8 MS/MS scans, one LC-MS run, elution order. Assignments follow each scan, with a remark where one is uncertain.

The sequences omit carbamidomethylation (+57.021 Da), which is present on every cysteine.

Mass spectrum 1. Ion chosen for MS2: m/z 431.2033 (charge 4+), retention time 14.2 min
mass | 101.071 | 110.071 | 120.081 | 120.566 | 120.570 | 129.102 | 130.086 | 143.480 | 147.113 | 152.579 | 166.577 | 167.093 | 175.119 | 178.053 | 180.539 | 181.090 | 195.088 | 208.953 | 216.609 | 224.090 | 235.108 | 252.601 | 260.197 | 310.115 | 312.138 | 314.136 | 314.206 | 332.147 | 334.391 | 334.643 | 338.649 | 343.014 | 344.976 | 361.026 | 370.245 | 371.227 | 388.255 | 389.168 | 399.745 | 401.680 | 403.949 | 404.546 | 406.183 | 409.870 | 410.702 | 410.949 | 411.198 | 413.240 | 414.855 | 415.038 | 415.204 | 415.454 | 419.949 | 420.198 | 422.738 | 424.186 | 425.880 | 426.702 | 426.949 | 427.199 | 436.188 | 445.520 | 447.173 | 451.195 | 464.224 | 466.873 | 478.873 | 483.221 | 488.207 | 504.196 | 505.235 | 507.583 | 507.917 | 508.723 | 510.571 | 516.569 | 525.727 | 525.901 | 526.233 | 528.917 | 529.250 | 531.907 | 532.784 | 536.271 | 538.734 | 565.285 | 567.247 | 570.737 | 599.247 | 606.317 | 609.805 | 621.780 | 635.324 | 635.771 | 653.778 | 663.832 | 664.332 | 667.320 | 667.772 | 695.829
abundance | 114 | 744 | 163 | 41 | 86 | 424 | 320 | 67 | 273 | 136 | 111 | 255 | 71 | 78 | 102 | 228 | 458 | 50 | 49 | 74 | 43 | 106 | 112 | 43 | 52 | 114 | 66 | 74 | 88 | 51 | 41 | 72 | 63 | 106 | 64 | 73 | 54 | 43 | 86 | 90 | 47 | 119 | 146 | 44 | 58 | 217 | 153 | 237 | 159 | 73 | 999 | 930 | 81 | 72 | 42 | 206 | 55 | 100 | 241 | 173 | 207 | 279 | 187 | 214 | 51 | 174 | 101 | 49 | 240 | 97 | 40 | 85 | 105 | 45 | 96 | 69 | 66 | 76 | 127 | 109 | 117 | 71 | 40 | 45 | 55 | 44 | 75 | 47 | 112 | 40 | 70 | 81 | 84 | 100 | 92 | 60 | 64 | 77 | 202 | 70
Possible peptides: no reliable match
Neutral mass: 1720.784 Da

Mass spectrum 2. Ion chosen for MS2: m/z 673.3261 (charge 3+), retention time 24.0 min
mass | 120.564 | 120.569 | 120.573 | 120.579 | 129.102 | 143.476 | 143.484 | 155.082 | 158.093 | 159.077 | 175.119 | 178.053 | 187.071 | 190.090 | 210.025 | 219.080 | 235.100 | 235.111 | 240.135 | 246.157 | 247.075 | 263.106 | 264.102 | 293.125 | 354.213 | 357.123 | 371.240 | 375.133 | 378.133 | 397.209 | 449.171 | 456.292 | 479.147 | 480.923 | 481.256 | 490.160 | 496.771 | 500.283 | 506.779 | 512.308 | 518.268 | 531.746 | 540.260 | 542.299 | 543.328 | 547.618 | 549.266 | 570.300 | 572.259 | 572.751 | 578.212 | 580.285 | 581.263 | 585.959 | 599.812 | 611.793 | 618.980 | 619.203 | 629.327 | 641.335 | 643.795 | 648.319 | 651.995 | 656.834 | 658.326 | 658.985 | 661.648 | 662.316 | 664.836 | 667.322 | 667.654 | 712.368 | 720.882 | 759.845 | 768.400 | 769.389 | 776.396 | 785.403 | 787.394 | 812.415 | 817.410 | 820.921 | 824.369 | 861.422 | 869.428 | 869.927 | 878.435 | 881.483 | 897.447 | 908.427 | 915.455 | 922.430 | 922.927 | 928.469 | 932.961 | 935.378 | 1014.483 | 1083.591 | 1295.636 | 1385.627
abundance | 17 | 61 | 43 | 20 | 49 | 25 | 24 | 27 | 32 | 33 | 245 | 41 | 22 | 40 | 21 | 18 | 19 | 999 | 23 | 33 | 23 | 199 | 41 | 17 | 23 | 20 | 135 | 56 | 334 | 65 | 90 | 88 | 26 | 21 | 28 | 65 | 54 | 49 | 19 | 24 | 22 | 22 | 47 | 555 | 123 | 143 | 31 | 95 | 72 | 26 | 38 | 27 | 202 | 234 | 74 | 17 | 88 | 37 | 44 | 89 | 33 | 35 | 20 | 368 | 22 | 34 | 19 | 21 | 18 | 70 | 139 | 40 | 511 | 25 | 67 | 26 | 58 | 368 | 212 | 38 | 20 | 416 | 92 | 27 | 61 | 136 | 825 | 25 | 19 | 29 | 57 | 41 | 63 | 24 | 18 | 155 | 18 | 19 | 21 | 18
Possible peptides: {"M[Dioxidation]VDAEKNDANIREEPVR": "strong"}
Bonds covered: 13 of 16; From protein: Condensin complex subunit 1 (dpy-28, Q9U2M1); Neutral mass: 2016.956 Da; Order taken from the database: N10-R12, P15-V16
Ion assignments:
* 175.12 = y1
* 371.24 = y3
* 500.28 = y4
* 629.33 = y5
* 506.78 = y8 2+
* 1083.59 = y9
* 542.30 = y9 2+
* 599.81 = y10 2+
* 656.83 = y11 2+
* 720.88 = y12 2+
* 785.40 = y13 2+
* 820.92 = y14 2+
* 547.62 = y14 3+
* 878.44 = y15 2+
* 585.96 = y15 3+
* 618.98 = y16 3+
* 263.11 = b2
* 378.13 = b3
* 449.17 = b4
* 578.21 = b5
* 935.38 = b8
* 759.85 = b13 2+
* 824.37 = b14 2+
* 922.43 = b16 2+
* 158.09 = y1-NH3
* 354.21 = y3-NH3
* 768.40 = y6-NH3
* 881.48 = y7-NH3
* 1295.64 = y11-NH3
* 648.32 = y11-NH3 2+
* 712.37 = y12-NH3 2+
* 776.40 = y13-H2O 2+
* 812.42 = y14-NH3 2+
* 869.43 = y15-H2O 2+
* 869.93 = y15-NH3 2+
* 235.11 = a2
* 667.32 = p-H2O 3+
* 667.65 = p-NH3 3+
* 159.08 = internal DA-CO
* 187.07 = internal DA
* 922.93 = b16 2+ 13C

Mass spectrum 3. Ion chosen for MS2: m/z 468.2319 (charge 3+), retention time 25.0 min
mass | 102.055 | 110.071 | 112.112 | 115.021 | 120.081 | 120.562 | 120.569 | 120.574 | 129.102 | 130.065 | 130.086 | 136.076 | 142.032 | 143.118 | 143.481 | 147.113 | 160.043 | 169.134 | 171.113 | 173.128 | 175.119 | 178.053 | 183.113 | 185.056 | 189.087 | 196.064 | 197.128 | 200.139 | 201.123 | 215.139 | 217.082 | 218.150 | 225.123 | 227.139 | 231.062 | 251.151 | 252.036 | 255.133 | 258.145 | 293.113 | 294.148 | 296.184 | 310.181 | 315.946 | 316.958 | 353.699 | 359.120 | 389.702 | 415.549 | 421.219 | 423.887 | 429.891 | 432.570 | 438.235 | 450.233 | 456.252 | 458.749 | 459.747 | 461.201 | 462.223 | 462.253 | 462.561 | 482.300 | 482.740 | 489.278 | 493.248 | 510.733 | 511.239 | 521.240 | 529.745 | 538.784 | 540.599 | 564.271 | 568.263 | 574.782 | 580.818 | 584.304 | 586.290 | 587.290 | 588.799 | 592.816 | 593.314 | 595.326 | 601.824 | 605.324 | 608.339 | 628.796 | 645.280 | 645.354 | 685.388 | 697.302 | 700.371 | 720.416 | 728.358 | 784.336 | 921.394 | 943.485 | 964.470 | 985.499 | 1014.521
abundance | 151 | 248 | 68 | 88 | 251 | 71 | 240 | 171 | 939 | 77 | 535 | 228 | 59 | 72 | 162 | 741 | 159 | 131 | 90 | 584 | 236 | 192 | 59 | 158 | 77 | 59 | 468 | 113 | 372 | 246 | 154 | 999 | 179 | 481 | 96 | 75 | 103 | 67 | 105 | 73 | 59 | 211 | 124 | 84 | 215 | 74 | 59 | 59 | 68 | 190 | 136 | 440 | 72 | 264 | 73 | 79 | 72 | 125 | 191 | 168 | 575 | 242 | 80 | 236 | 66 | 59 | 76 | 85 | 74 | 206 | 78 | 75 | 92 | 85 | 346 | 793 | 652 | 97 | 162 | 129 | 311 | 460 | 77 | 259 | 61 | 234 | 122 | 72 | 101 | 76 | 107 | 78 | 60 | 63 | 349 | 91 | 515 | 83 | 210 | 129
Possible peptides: {"[Delta:H(2)C(2)]-DLKVHSEEYEK": "moderate"}
Neutral mass: 1401.674 Da
Ion assignments:
* 147.11 = y1
* 568.26 = y4
* 697.30 = y5
* 784.34 = y6
* 921.39 = y7
* 461.20 = y7 2+
* 510.73 = y8 2+
* 574.78 = y9 2+
* 421.22 = y10 3+
* 255.13 = b2
* 482.30 = b4
* 310.18 = b5 2+
* 353.70 = b6 2+
* 964.47 = b8
* 482.74 = b8 2+
* 564.27 = b9 2+
* 628.80 = b10 2+
* 129.10 = y1-H2O
* 130.09 = y1-NH3
* 258.15 = y2-H2O
* 183.11 = b3-H2O 2+
* 227.14 = a2
* 462.56 = p-NH3 3+
* 102.06 = imm(E)
* 110.07 = imm(H)
* 136.08 = imm(Y)
* 511.24 = y8 2+ 13C

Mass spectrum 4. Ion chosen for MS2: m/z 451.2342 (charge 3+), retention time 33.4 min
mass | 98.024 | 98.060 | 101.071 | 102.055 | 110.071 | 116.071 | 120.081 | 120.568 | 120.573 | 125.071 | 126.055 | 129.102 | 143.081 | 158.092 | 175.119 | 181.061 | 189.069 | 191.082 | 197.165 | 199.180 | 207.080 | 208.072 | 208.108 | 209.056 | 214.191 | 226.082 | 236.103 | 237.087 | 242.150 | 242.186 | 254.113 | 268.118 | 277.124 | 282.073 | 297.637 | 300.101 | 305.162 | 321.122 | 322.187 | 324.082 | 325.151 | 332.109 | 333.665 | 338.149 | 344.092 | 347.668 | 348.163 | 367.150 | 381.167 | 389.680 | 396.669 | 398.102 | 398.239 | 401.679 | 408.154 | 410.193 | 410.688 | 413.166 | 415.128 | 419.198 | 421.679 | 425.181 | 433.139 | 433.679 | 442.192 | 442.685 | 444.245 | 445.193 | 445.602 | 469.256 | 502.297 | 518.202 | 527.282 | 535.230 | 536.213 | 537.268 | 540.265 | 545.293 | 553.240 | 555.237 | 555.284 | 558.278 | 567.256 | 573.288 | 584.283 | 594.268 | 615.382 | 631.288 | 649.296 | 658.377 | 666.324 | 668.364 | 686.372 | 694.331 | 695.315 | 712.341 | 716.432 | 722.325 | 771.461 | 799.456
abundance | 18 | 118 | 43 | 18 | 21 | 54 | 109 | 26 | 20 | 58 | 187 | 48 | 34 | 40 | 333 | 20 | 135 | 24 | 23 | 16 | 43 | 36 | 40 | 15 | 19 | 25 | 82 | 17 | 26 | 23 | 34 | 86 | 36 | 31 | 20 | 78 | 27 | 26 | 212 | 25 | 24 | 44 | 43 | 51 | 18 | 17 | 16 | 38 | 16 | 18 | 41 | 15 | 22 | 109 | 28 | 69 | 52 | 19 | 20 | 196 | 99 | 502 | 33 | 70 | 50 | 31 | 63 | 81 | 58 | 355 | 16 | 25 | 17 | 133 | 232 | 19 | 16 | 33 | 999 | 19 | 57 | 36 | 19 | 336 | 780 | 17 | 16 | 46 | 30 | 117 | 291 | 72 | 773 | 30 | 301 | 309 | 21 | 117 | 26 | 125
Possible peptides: {"KLSDELLQSM[Dioxidation]R": "strong"}
Bonds covered: 8 of 10; From protein: Chromosome condensation protein dpy-27 (dpy-27, P48996); Neutral mass: 1350.681 Da; Order taken from the database: K1-L2, S3-D4
Ion assignments:
* 175.12 = y1
* 338.15 = y2
* 425.18 = y3
* 553.24 = y4
* 277.12 = y4 2+
* 666.32 = y5
* 333.67 = y5 2+
* 242.19 = b2
* 444.25 = b4
* 573.29 = b5
* 686.37 = b6
* 799.46 = b7
* 158.09 = y1-NH3
* 321.12 = y2-NH3
* 408.15 = y3-NH3
* 535.23 = y4-H2O
* 536.21 = y4-NH3
* 268.12 = y4-H2O 2+
* 649.30 = y5-NH3
* 325.15 = y5-NH3 2+
* 668.36 = b6-H2O
* 214.19 = a2
* 545.29 = a5
* 658.38 = a6
* 771.46 = a7
* 242.15 = internal LQ
* 332.11 = internal SDE
* 445.19 = internal LSDE
* 101.07 = imm(Q)
* 102.06 = imm(E)

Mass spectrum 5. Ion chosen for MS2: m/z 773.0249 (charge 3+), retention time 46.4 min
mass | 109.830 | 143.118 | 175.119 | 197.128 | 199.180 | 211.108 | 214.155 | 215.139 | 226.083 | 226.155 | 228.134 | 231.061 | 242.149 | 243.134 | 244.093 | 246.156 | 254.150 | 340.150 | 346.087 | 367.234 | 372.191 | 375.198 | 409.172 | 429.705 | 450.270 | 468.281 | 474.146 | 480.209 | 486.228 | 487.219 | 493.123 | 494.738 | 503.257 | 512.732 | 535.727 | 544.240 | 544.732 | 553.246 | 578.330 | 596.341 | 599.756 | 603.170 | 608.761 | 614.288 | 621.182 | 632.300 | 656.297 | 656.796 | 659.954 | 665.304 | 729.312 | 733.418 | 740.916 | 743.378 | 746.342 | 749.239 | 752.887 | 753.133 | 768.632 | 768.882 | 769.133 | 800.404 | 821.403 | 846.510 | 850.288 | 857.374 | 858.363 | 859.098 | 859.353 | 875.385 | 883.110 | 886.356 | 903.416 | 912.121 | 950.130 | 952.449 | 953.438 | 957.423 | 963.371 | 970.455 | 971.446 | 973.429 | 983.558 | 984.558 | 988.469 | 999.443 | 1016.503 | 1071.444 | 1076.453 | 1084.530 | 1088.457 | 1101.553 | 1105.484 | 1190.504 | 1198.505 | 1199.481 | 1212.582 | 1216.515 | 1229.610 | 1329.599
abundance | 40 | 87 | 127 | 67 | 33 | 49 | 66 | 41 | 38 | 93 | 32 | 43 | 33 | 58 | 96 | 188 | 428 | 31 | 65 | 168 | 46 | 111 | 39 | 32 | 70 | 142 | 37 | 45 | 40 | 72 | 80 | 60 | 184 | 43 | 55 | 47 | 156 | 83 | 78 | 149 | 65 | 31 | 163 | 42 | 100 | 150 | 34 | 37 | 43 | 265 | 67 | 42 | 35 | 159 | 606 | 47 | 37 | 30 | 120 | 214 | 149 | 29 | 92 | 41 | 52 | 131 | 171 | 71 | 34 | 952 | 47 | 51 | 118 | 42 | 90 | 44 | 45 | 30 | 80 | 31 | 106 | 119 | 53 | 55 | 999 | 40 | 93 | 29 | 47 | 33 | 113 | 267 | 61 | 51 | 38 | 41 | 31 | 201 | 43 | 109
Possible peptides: {"[Delta:H(2)C(2)]-VQLTQM[Oxidation]DDDQLLENEQEAR": "moderate"}
Neutral mass: 2316.053 Da
Ion assignments:
* 175.12 = y1
* 246.16 = y2
* 375.20 = y3
* 503.26 = y4
* 632.30 = y5
* 746.34 = y6
* 875.39 = y7
* 988.47 = y8
* 494.74 = y8 2+
* 1101.55 = y9
* 1229.61 = y10
* 254.15 = b2
* 367.23 = b3
* 468.28 = b4
* 596.34 = b5
* 743.38 = b6
* 973.43 = b8
* 1088.46 = b9
* 1216.52 = b10
* 1329.60 = b11
* 486.23 = y4-NH3
* 614.29 = y5-H2O
* 729.31 = y6-NH3
* 857.37 = y7-H2O
* 858.36 = y7-NH3
* 970.46 = y8-H2O
* 971.45 = y8-NH3
* 1084.53 = y9-NH3
* 1212.58 = y10-NH3
* 450.27 = b4-H2O
* 578.33 = b5-H2O
* 1198.51 = b10-H2O
* 1199.48 = b10-NH3
* 226.16 = a2
* 197.13 = internal LT-H2O
* 214.16 = internal QL-CO
* 215.14 = internal LT
* 231.06 = internal DD
* 242.15 = internal QL
* 243.13 = internal LE
* 244.09 = internal DQ
* 346.09 = internal DDD
* 474.15 = internal DDDQ
* 493.12 = internal M[Oxidation]DDD

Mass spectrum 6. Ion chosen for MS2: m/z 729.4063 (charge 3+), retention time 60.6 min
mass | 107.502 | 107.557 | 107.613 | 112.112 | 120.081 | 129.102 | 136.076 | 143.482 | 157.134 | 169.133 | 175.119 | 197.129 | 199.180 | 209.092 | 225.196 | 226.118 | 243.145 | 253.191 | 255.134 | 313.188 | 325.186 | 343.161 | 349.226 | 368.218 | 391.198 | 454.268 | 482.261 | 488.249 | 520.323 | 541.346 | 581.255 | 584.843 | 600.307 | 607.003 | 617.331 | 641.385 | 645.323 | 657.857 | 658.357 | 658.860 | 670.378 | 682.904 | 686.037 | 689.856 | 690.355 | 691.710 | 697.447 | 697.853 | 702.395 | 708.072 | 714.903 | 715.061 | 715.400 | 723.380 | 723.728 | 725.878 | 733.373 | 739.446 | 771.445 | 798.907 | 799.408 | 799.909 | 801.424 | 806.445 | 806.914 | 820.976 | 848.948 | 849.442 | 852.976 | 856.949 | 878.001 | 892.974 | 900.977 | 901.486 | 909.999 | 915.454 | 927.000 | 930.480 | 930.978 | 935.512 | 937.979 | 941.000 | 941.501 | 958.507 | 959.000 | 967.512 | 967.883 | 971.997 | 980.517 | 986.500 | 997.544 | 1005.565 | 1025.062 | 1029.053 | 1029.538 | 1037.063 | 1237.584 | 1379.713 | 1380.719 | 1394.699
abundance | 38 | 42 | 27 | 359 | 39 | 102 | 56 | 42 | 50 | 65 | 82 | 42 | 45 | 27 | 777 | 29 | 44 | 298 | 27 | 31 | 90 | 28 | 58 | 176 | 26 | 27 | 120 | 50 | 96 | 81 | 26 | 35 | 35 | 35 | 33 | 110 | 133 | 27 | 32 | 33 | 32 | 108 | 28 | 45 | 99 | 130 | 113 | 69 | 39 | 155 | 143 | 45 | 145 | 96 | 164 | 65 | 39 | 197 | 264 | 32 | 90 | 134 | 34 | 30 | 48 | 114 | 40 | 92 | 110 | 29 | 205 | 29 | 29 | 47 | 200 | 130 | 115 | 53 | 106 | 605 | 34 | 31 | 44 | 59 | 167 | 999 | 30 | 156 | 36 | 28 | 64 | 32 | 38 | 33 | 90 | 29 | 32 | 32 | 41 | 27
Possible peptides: {"[Delta:H(2)C(2)]-ILDNYLM[Oxidation]LEVKDRPVIGR": "strong"}
Bonds covered: 11 of 17; From protein: Condensin complex subunit dpy-26 (dpy-26, G5EGE9); Neutral mass: 2185.197 Da; Order taken from the database: I1-L2, V10-D12, P14-G17
Ion assignments:
* 175.12 = y1
* 541.35 = y5
* 697.45 = y6
* 349.23 = y6 2+
* 520.32 = y9 2+
* 584.84 = y10 2+
* 641.39 = y11 2+
* 714.90 = y12 2+
* 771.45 = y13 2+
* 852.98 = y14 2+
* 910.00 = y15 2+
* 607.00 = y15 3+
* 967.51 = y16 2+
* 253.19 = b2
* 368.22 = b3
* 482.26 = b4
* 645.32 = b5
* 682.90 = y12-CH4SO 2+
* 739.45 = y13-CH4SO 2+
* 820.98 = y14-CH4SO 2+
* 878.00 = y15-CH4SO 2+
* 901.49 = y15-NH3 2+
* 935.51 = y16-CH4SO 2+
* 958.51 = y16-H2O 2+
* 959.00 = y16-NH3 2+
* 997.54 = b17-H2O 2+
* 112.11 = a1
* 225.20 = a2
* 454.27 = a4
* 617.33 = a5
* 708.07 = p-CH4SO 3+
* 723.73 = p-NH3 3+
* 169.13 = internal PV-CO
* 197.13 = internal PV
* 343.16 = internal LDN
* 391.20 = internal NYL
* 136.08 = imm(Y)
* 715.40 = y12 2+ 13C

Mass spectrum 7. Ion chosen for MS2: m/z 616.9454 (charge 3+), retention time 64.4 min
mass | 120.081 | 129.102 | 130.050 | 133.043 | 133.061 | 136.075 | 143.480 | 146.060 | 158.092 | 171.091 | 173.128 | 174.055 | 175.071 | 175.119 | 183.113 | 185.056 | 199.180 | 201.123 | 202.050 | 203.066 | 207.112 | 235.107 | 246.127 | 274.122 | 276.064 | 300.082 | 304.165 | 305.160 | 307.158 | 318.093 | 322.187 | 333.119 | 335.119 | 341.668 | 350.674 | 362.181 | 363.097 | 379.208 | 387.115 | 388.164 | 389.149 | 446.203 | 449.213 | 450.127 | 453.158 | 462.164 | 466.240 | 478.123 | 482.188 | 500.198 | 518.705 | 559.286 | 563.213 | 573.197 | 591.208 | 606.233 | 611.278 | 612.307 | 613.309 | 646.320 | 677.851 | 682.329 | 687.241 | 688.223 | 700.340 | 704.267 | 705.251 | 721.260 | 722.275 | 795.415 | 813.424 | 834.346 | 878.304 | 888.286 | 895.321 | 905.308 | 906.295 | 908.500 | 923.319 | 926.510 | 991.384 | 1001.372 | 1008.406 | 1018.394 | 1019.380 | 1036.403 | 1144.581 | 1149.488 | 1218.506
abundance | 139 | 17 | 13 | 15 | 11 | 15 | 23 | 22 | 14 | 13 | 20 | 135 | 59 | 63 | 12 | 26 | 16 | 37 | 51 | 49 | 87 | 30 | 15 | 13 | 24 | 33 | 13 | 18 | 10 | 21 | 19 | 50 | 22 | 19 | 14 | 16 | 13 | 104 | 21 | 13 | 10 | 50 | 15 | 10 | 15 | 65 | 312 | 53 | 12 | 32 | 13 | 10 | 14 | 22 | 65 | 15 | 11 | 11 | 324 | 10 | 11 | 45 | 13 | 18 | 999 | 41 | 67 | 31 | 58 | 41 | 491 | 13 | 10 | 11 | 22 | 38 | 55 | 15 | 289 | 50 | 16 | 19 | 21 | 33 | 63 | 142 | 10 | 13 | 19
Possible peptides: {"DSDCLNW[Dioxidation]LLSFSGFR": "strong"}
Bonds covered: 13 of 14; From protein: Condensin complex subunit dpy-26 (dpy-26, G5EGE9); Neutral mass: 1847.814 Da; Order taken from the database: D1-S2
Ion assignments:
* 175.12 = y1
* 322.19 = y2
* 379.21 = y3
* 466.24 = y4
* 613.31 = y5
* 307.16 = y5 2+
* 700.34 = y6
* 350.67 = y6 2+
* 813.42 = y7
* 926.51 = y8
* 1144.58 = y9
* 203.07 = b2
* 318.09 = b3
* 478.12 = b4
* 591.21 = b5
* 705.25 = b6
* 923.32 = b7
* 1036.40 = b8
* 1149.49 = b9
* 158.09 = y1-NH3
* 305.16 = y2-NH3
* 362.18 = y3-NH3
* 449.21 = y4-NH3
* 682.33 = y6-H2O
* 341.67 = y6-H2O 2+
* 795.42 = y7-H2O
* 908.50 = y8-H2O
* 185.06 = b2-H2O
* 300.08 = b3-H2O
* 573.20 = b5-H2O
* 687.24 = b6-H2O
* 688.22 = b6-NH3
* 905.31 = b7-H2O
* 906.30 = b7-NH3
* 1018.39 = b8-H2O
* 1019.38 = b8-NH3
* 1218.51 = b10-H2O
* 175.07 = a2
* 450.13 = a4
* 563.21 = a5
* 895.32 = a7
* 1008.41 = a8
* 173.13 = internal LS-CO
* 183.11 = internal LS-H2O
* 201.12 = internal LS
* 207.11 = internal SF-CO
* 235.11 = internal SF
* 246.13 = internal CL-CO
* 274.12 = internal CL
* 276.06 = internal DC
* 333.12 = internal NW[Dioxidation]
* 363.10 = internal SDC
* 388.16 = internal CLN
* 389.15 = internal DCL
* 446.20 = internal LNW[Dioxidation]
* 559.29 = internal LNW[Dioxidation]L
* 606.23 = internal CLNW[Dioxidation]
* 120.08 = imm(F)
* 133.04 = imm(C(cam))

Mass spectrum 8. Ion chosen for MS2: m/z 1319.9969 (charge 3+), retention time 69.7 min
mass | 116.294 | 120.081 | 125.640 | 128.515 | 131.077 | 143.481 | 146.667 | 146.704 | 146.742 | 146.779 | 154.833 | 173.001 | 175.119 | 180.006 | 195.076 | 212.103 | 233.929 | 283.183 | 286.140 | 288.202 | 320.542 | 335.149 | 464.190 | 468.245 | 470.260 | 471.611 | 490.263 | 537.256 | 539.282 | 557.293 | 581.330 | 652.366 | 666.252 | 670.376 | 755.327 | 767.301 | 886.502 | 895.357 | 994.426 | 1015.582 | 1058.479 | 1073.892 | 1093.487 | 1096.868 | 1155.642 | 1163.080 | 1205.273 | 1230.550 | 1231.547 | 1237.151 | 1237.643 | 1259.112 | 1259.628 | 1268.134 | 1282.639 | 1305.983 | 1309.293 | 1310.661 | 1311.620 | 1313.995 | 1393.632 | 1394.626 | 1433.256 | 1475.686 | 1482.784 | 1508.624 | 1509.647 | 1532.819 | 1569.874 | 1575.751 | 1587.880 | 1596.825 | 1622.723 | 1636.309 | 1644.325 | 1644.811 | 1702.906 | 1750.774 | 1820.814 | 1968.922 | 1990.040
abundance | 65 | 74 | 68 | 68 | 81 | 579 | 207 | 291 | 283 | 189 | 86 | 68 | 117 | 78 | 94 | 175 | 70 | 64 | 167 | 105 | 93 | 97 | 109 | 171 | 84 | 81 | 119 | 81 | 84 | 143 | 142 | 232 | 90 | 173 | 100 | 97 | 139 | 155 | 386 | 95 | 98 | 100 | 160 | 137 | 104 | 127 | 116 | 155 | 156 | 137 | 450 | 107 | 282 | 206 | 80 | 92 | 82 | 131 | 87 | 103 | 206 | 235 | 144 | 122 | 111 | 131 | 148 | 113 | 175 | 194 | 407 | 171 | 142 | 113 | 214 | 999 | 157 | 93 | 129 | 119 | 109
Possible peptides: {"LGDLASIPIKFDTAISTVFFAQ[Deamidated]LDYHVVQTSDECR": "moderate"}
Neutral mass: 3956.969 Da
Ion assignments:
* 175.12 = y1
* 335.15 = y2
* 464.19 = y3
* 666.25 = y5
* 767.30 = y6
* 895.36 = y7
* 994.43 = y8
* 1093.49 = y9
* 1230.55 = y10
* 1393.63 = y11
* 1508.62 = y12
* 1750.77 = y14
* 1058.48 = y17 2+
* 1475.69 = y25 2+
* 1644.81 = y28 2+
* 286.14 = b3
* 470.26 = b5
* 557.29 = b6
* 670.38 = b7
* 1433.26 = b26 2+
* 1482.78 = b27 2+
* 539.28 = b6-H2O
* 652.37 = b7-H2O
* 1314.00 = p-H2O 3+
* 120.08 = imm(F)
* 1231.55 = y10 13C
* 1394.63 = y11 13C

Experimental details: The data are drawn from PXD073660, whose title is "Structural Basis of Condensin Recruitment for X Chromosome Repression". organism=Caenorhabditis elegans. Experimental condition: treatment: BS3 cross-linking; dose: 0.5 mM BS3; extract: in-gel trypsin digest of cross-linked bands. The peptides come from proteins digested with trypsin. The instrument was Orbitrap Ascend.